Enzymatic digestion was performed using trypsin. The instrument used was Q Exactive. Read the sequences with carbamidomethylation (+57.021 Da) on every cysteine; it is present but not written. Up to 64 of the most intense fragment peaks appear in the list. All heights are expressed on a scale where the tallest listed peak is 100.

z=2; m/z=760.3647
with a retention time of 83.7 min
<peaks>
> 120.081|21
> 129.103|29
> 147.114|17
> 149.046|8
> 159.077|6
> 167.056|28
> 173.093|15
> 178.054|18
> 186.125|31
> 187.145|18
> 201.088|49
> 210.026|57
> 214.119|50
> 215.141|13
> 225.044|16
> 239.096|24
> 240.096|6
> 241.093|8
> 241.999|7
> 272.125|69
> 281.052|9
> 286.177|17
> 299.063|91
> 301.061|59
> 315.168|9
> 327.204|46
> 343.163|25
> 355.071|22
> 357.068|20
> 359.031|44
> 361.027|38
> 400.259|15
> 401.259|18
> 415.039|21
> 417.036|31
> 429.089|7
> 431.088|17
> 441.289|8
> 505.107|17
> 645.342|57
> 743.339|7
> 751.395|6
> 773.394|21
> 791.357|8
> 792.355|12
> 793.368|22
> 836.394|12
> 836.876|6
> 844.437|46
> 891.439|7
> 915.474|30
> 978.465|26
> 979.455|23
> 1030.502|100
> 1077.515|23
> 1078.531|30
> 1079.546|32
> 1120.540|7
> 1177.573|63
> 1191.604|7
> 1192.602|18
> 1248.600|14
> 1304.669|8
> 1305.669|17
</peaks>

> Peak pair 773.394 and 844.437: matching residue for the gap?
Here the gap is 71.043, a match for alanine (A) with its residue mass of 71.037.

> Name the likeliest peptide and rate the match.
AEAAFN[+0.9840]AAQPELMR
Match probability: 99%

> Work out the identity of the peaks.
{"y_5": 645.342, "y_6": 773.394, "y_7": 844.437, "y_8": 915.474, "y_9": 1030.502, "y_10": 1177.573, "y_11": 1248.600, "b_2": 201.088, "b_3": 272.125, "b_4": 343.163, "a_2": 173.093, "a_4": 315.168, "imm. F": 120.081}

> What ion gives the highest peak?
Identity of m/z 1030.502: y_9 - the last 9 residues (NAAQPELMR), charge 1+.

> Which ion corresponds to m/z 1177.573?
That's y_10 at m/z 1177.573, in other words the last 10 residues (FNAAQPELMR), charge 1+.